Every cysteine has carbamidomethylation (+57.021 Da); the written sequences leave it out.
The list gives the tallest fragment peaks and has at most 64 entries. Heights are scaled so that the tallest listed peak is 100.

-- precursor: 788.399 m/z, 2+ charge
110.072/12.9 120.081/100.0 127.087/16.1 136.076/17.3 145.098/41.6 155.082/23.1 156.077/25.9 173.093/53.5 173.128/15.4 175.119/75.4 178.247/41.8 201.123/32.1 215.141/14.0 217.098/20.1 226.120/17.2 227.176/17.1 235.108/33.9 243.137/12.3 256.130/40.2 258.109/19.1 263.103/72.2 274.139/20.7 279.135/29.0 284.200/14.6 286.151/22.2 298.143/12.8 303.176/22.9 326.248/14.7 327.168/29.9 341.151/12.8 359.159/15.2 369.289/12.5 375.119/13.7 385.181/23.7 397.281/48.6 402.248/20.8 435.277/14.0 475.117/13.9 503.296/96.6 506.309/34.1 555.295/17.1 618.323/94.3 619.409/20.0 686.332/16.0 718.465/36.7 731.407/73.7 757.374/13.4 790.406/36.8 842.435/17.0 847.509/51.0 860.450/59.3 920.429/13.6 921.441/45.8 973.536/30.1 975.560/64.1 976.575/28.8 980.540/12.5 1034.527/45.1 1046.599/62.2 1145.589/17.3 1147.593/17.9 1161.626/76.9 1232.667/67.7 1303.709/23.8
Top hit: GPSSTILYAMGITQH
Reliability: likely, 80%
Alternative assignments: none
Precursor neutral mass: 1574.783 Da
Ions assigned: 156.077 (y1), 385.181 (y3), 555.295 (y5), 686.332 (y6), 757.374 (y7), 920.429 (y8), 155.082 (b2), 127.087 (a2), 110.072 (imm H), 136.076 (imm Y)

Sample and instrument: Sample: Moorella thermoacetica ATCC 39073. Proteins were subjected to digestion with trypsin. Precursors were fragmented using HCD; instrument: Orbitrap Fusion Lumos.